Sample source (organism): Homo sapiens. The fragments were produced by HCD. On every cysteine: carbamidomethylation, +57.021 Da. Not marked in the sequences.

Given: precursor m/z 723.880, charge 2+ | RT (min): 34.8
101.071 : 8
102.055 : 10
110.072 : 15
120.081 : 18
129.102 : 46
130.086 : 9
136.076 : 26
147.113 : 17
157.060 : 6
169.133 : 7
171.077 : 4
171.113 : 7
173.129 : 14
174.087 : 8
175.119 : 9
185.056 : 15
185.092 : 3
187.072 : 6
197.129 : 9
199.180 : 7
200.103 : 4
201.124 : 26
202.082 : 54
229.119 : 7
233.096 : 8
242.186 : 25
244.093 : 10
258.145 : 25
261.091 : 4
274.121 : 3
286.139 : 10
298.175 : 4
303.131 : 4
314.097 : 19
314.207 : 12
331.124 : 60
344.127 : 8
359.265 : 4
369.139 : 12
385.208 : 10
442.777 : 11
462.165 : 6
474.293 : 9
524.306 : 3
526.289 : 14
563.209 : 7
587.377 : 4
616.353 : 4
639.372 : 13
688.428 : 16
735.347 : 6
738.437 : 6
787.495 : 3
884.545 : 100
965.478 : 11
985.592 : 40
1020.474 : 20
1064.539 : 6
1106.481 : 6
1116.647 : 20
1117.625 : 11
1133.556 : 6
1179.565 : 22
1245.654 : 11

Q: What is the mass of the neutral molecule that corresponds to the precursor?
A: The m/z less the proton mass (1.00728), all multiplied by 2, is 1445.745 Da.

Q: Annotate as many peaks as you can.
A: 147.113 y1 +K | 359.265 y3 +LV | 474.293 y4 +D | 587.377 y5 +I | 688.428 y6 +T | 787.495 y7 +V | 884.545 y8 +P | 442.777 y8^2 | 985.592 y9 +T | 202.082 b2 +SN | 331.124 b3 +E | 462.165 b4 +M | 563.209 b5 +T | 129.102 y1-18 | 130.086 y1-17 | 185.056 b2-17 | 314.097 b3-17 | 174.087 a2 | 303.131 a3 | 169.133 int PV-28 | 173.129 int VT-28 | 197.129 int PV | 201.124 int VT | 229.119 int ID | 233.096 int MT | 244.093 int NE | 261.091 int EM | 298.175 int TPV | 314.207 int VTI | 526.289 int PVTID | 639.372 int PVTIDL | 102.055 imm. E

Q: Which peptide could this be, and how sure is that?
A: SNEMTPVTIDLVK
Conf.: confident, 99%
Competing matches: -

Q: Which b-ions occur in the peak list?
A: b2, b3, b4 and b5.

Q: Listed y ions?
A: y1, y3, y4, y5, y6, y7, y8 and y9.

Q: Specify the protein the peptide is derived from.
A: PAX3- and PAX7-binding protein 1 (PAXBP1, Q9Y5B6), residues 380 to 392.

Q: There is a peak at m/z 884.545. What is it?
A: m/z 884.545 is identified as y8, representing the last 8 residues (PVTIDLVK), charge 1+.